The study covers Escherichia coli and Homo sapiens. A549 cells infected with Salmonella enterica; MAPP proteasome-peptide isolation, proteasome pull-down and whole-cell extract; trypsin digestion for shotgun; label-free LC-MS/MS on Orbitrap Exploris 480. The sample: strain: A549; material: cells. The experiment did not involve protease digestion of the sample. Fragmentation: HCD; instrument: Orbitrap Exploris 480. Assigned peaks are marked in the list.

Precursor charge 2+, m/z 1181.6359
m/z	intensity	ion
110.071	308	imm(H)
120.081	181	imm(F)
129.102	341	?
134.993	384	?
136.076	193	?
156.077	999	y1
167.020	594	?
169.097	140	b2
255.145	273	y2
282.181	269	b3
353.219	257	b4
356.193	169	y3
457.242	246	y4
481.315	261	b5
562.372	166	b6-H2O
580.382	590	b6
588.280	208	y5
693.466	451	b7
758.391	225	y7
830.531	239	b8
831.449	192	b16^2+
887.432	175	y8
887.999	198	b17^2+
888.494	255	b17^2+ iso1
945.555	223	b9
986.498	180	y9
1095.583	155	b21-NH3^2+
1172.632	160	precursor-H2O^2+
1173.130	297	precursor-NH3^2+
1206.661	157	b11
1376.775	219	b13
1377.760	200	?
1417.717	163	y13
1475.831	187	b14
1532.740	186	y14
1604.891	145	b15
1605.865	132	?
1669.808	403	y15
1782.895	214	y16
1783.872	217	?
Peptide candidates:
#1 APLAKVIHDNFGIVEGLMTTVH	0.99
PTMs: none | Matched intensity: 80% | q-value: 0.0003 | Protein match: Glyceraldehyde-3-phosphate dehydrogenase (GAPDH, P04406) | Position in protein: 158-179 | Protein's organism: Homo sapiens | Precursor neutral mass: 2361.257 Da | Stretches of unproven order: A1-P2, N10-F11, G12-I13